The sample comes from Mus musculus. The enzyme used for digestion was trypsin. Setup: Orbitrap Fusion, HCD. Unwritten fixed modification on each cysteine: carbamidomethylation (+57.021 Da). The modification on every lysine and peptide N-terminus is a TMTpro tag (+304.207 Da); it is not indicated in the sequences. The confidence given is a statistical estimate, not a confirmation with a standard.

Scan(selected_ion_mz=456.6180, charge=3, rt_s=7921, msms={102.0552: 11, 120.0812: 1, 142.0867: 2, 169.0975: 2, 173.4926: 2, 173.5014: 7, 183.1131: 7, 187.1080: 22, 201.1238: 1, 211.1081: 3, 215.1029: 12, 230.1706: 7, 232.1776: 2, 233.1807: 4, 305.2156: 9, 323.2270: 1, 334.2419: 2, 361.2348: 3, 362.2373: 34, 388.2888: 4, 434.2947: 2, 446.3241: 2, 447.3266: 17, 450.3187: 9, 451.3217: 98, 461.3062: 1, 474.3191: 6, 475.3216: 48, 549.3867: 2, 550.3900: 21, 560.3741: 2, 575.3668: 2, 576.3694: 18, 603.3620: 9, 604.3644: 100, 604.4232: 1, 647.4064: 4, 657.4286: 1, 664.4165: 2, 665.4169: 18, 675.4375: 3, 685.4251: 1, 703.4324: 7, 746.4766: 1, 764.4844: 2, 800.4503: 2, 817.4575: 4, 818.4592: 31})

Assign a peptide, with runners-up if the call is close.
1. GLEVDVK | 99%

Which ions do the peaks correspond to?
451.3217: y1 +K
550.3900: y2 +V
665.4169: y3 +D
764.4844: y4 +V
362.2373: b1 +G
475.3216: b2 +L
604.3644: b3 +E
703.4324: b4 +V
818.4592: b5 +D
434.2947: y1-NH3
647.4064: y3-H2O
746.4766: y4-H2O
685.4251: b4-H2O
800.4503: b5-H2O
334.2419: a1
447.3266: a2
576.3694: a3
675.4375: a4
187.1080: internal-VD-CO
215.1029: internal-VD
102.0552: imm. E
305.2156: tag ion

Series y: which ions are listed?
y1, y2, y3 and y4.

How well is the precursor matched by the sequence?
The calculated value is m/z 456.6178, and the resulting error is +0.3 ppm.

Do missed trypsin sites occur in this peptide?
There are none.